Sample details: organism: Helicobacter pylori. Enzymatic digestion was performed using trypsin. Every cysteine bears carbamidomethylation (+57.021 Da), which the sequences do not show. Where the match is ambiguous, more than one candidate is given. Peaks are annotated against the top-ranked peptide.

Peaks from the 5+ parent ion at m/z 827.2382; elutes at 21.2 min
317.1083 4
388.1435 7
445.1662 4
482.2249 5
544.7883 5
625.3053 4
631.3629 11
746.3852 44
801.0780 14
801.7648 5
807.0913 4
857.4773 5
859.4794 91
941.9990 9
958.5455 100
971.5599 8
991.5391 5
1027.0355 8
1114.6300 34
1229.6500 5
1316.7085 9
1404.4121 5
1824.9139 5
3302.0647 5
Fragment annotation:
- y5, 631.3629
- y6 +D, 746.3852
- y7 +L, 859.4794
- y8 +V, 958.5455
- y10 +GV, 1114.6300
- y11 +D, 1229.6500
- y12 +S, 1316.7085
- y16 2+, 857.4773
- b10 2+, 544.7883
- b21 3+, 807.0913
- int. GSDG, 317.1083
- int. QGSD, 388.1435
Call: HASSLIVHQDLFISHYQLLESLVQGSDGVVLDEELLK
Chance of being right: 90%
Modified residues: none; Elemental formula: C186H295N47O59; Mass error: +0.4 ppm; Intensity explained: 80%; Bonds covered: 9 of 36; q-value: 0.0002; Neutral mass: 4131.155 Da